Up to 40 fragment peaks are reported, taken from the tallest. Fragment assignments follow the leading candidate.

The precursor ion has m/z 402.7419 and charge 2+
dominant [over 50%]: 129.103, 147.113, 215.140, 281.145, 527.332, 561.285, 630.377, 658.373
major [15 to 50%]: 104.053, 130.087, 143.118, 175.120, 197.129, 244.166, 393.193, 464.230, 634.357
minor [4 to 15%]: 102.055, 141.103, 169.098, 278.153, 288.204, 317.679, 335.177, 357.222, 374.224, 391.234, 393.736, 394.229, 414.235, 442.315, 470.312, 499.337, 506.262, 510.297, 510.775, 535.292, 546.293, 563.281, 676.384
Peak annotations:
y1	147.113
y2	278.153
y3	335.177
y5	535.292
b3	357.222
b4	470.312
b5	527.332
b6	658.373
y1-H2O	129.103
y1-NH3	130.087
b5-NH3	510.297
a4	442.315
a5	499.337
a6	630.377
parent-H2O^2+	393.736
parent-NH3^2+	394.229
imm. M	104.053
Leading candidate: RISLGMK - confident, 99%
Theoretical neutral mass: 803.4687 Da
Error: +0.6 ppm
Matched intensity: 45%
Bonds covered: 5 of 6
Protein's organism: Nitratidesulfovibrio vulgaris
Precursor neutral mass: 803.469 Da
Order not shown by the fragments: R1-I2
Likely co-fragmented peptide: GLKDFPK, 2+, precursor 402.74. Ions: y2 244.166, y3 391.234, b4 414.235, y4 506.262, y5 634.357

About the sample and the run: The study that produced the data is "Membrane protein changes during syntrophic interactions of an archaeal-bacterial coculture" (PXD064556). The study's record names Nitratidesulfovibrio vulgaris str. Hildenborough and Methanococcus maripaludis S2. Sample conditions: material: whole cells; medium: CCMA medium, anaerobic, 37 °C; time: stationary phase. Protease for the digest: trypsin. Acquired on Orbitrap Exploris 480 with HCD.